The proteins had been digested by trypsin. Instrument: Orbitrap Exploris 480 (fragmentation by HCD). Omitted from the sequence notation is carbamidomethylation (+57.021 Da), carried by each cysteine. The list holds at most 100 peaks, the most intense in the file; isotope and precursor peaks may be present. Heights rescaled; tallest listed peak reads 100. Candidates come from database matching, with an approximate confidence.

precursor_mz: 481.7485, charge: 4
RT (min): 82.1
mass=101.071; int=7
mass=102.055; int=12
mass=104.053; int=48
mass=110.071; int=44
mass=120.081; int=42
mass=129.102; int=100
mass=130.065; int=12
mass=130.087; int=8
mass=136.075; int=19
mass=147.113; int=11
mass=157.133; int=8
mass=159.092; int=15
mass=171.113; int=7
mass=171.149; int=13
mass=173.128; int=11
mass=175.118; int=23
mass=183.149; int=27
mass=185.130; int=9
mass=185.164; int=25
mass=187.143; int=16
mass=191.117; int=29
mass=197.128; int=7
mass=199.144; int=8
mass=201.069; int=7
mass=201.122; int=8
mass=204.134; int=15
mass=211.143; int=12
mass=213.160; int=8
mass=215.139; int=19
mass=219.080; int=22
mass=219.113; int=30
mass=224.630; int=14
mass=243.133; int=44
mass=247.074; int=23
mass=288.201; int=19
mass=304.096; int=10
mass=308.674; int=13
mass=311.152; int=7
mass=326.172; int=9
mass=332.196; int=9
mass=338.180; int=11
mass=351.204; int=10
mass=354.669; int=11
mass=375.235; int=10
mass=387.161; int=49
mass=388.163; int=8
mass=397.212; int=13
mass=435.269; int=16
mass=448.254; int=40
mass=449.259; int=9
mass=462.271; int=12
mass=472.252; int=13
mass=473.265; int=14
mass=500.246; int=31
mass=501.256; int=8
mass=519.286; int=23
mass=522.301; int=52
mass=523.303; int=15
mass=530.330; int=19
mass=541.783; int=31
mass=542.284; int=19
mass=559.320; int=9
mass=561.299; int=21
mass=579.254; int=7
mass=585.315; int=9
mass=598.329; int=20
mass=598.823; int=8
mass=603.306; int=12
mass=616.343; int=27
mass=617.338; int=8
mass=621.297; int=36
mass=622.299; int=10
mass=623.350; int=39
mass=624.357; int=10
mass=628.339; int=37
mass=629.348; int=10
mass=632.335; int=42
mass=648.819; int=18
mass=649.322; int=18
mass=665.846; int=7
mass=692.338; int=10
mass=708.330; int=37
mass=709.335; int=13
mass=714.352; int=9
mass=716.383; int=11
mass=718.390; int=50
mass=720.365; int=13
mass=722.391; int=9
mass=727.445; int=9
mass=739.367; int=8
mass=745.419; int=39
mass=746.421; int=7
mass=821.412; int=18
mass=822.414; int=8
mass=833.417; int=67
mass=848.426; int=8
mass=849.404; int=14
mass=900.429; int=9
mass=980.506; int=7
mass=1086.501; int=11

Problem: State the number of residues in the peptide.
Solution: 16 residues.

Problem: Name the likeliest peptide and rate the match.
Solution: DRDIKPLDAWEHPFGK
Conf.: 99%
Also possible: none in contention

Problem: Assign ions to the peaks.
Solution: [(129.10, "y1-H2O+"), (387.16, "b3+"), (110.07, "imm H"), (120.08, "imm F"), (448.25, "y4+"), (628.34, "b5+"), (500.25, "b4+"), (648.82, "y11++"), (649.32, "y11++ 13C"), (159.09, "imm W"), (204.13, "y2+"), (224.63, "y4++"), (472.25, "a4+"), (102.06, "imm E"), (147.11, "y1+"), (1086.50, "y9+"), (629.35, "b5+ 13C"), (351.20, "y3+"), (714.35, "y6+"), (449.26, "y4+ 13C"), (326.17, "internal-PLD"), (900.43, "y7+"), (585.32, "y5+"), (130.09, "y1-NH3+"), (388.16, "b3+ 13C")]
Another precursor seems to contribute: AFLADALSR [z=2] - y1+ 175.12, b2+ 219.11, b3+ 332.20, y3+ 375.24, y5+ 561.30, y6+ 632.34, y7+ 745.42